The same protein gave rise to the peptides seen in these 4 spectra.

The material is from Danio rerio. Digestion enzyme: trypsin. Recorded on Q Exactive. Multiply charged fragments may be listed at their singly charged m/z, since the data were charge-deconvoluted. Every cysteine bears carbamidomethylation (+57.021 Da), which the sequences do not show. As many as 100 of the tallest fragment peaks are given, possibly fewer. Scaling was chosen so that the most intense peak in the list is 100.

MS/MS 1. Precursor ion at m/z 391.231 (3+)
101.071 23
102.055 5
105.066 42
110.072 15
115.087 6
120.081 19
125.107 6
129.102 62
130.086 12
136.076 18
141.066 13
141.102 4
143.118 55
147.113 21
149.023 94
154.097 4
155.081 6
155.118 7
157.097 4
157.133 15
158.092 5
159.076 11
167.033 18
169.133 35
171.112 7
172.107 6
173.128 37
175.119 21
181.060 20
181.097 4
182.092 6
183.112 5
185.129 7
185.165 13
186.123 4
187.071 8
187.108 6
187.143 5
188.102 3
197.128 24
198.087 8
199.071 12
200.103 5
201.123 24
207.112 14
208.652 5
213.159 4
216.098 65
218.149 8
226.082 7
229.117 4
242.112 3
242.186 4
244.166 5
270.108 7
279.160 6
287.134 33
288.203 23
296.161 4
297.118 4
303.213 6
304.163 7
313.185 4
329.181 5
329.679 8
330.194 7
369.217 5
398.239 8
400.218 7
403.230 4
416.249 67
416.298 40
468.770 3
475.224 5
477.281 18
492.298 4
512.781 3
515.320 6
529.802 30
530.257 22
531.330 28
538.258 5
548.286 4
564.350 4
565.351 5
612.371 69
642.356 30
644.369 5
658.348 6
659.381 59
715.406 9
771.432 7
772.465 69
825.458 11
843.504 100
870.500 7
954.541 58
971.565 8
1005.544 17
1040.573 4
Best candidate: LSQALQDLRK [99%]
Annotated peaks: 843.504 = y7; 772.465 = y6; 129.102 = y1-H2O; 659.381 = y5; 954.541 = y8-NH3; 416.298 = y3; 173.128 = a2; 287.134 = internal-SQA; 529.802 = y9++; 642.356 = y5-NH3; 531.330 = y4; 201.123 = b2; 101.071 = imm. Q; 147.113 = y1; 477.281 = y8-H2O++; 130.086 = y1-NH3; 971.565 = y8; 330.194 = y5++; 400.218 = b4; 303.213 = y2; 183.112 = b2-H2O; 329.181 = b3; 208.652 = y3++; 1040.573 = y9-H2O; 313.185 = internal-QAL

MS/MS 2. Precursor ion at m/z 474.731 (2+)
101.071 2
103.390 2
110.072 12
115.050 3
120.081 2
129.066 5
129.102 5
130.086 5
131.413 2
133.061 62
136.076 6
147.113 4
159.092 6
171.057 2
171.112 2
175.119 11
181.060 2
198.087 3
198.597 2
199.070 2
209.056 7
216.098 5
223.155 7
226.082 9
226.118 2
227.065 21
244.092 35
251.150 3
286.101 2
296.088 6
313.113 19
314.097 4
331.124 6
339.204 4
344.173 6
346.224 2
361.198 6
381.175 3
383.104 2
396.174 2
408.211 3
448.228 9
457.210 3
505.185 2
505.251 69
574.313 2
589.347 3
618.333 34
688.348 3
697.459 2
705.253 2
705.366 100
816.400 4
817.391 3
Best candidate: DQSLGSWR [99%]
Annotated peaks: 705.366 = y6; 505.251 = y4; 244.092 = b2; 618.333 = y5; 227.065 = b2-NH3; 313.113 = b3-H2O; 175.119 = y1; 226.082 = b2-H2O; 448.228 = y3; 331.124 = b3; 159.092 = imm. W; 344.173 = y2-NH3; 361.198 = y2; 216.098 = a2; 314.097 = b3-NH3; 816.400 = y7-NH3; 408.211 = y7-H2O++; 171.112 = internal-LG; 101.071 = imm. Q

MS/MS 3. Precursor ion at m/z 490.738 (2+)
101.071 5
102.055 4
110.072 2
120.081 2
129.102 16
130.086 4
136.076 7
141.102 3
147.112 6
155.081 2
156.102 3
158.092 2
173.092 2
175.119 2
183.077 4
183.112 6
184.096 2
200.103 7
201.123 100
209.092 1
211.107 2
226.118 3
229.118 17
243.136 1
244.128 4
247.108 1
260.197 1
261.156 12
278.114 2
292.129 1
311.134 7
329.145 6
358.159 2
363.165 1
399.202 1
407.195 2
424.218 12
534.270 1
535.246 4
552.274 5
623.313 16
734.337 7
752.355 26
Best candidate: DLEAQYNK [99%]
Annotated peaks: 201.123 = a2; 752.355 = y6; 229.118 = b2; 623.313 = y5; 129.102 = y1-H2O; 424.218 = y3; 261.156 = y2; 136.076 = imm. Y; 200.103 = internal-AQ; 311.134 = internal-EAQ-H2O; 147.112 = y1; 329.145 = internal-EAQ; 101.071 = imm. Q; 552.274 = y4; 535.246 = y4-NH3; 102.055 = imm. E; 130.086 = y1-NH3; 244.128 = y2-NH3; 358.159 = b3; 211.107 = b2-H2O; 278.114 = internal-YN; 407.195 = y3-NH3; 292.129 = internal-QY; 534.270 = y4-H2O; 363.165 = internal-AQY; 243.136 = internal-LE

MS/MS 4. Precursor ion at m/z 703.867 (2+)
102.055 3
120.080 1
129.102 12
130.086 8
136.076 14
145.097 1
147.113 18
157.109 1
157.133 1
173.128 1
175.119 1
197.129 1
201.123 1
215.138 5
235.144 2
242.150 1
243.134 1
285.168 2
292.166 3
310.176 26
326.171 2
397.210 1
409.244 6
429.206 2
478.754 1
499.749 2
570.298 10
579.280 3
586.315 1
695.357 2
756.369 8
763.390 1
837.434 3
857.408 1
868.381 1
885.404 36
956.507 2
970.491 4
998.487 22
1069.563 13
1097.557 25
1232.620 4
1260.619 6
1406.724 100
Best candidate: RQIGDGEEIVYK [99%]
Annotated peaks: 1406.724 = precursor; 885.404 = b8; 310.176 = y2; 1097.557 = b10; 998.487 = b9; 147.113 = y1; 136.076 = imm. Y; 1069.563 = a10; 129.102 = y1-H2O; 570.298 = b5; 756.369 = b7; 130.086 = y1-NH3; 1260.619 = b11; 409.244 = y3; 215.138 = internal-EI-CO; 970.491 = a9; 1232.620 = y11-H2O; 837.434 = y7; 292.166 = y2-H2O; 102.055 = imm. E; 695.357 = precursor-NH3++; 285.168 = b2; 499.749 = b9++; 243.134 = internal-EI; 242.150 = internal-QI; 763.390 = y6-NH3; 868.381 = b8-NH3; 857.408 = a8

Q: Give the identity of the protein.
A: Lamin-B2 (lmnb2, B3DFN3).

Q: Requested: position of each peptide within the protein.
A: DLEAQYNK (131-138), LSQALQDLRK (236-245), DQSLGSWR (461-468), RQIGDGEEIVYK (471-482).

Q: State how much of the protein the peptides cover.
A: The peptides cover 38 of the 583 residues, i.e. 7%.